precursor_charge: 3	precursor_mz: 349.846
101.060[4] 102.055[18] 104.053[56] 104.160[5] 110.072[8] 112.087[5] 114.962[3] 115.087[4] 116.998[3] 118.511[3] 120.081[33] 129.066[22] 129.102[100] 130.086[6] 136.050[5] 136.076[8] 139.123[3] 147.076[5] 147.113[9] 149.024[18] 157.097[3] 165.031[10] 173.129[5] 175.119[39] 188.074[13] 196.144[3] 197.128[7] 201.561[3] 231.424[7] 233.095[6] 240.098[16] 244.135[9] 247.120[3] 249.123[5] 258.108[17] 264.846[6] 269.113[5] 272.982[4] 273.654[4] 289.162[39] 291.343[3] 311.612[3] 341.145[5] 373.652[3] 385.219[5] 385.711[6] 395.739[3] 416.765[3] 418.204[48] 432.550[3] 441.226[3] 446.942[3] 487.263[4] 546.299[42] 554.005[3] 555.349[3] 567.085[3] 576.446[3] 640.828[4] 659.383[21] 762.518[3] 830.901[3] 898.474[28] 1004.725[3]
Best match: MEQIKENR (98%)
Chemical formula: C42H74N14O15S; Matched intensity: 48%; Bonds covered: 5 of 7; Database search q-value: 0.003; Protein: Stathmin-2 (Stmn2, P55821); Protein positions: 139-146; Measured neutral mass: 1046.516 Da; Residues the ladder does not order: M1-Q3
Peak identities:
* 102.055 = E immonium
* 104.053 = M immonium
* 112.087 = R-NH3 immonium
* 175.119 = y1+
* 233.095 = a2+
* 240.098 = internal-EQ-H2O
* 258.108 = internal-EQ
* 273.654 = y4++
* 289.162 = y2+
* 385.219 = y6-H2O++
* 385.711 = y6-NH3++
* 418.204 = y3+
* 546.299 = y4+
* 659.383 = y5+
* 898.474 = y7-H2O+

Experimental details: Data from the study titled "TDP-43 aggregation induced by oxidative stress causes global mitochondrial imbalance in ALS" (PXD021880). Sample organism: Mus musculus. Proteolysis was carried out with trypsin. Measurements were performed with Q Exactive HF as the instrument. Charge deconvolution was applied to those fragments whose charge was readable.